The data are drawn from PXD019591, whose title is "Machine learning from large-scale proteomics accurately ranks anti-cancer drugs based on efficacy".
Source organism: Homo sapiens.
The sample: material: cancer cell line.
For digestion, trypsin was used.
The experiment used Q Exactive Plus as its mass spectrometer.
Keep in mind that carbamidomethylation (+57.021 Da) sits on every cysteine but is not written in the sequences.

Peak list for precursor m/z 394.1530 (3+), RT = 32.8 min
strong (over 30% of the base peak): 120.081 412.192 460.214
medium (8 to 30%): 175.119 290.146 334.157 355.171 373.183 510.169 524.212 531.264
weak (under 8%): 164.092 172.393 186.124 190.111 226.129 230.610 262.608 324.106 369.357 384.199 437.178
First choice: RS[+79.9663]EGFSM[+15.9949]DR
Assignment confidence: 0.99
Modified residues: phosphorylation on S2 and oxidation on M7 | Formula: C43H70N15O20PS | Calculated monoisotopic mass: 1179.4380 Da | Explained intensity: 89% | Protein match: Hepatoma-derived growth factor-related protein 2 (HDGFL2, Q7Z4V5) | Organism: Homo sapiens | Residues whose order the peaks leave open: R1-S2, E3-G4
Ions assigned:
120.081 → immonium F
175.119 → y1
226.129 → b2-H3PO4
230.610 → y4-CH4SO^2
262.608 → y4^2
290.146 → y2
324.106 → b2
355.171 → b3-H3PO4
373.183 → y3-CH4SO
412.192 → b4-H3PO4
437.178 → y3
460.214 → y4-CH4SO
510.169 → b4
524.212 → y4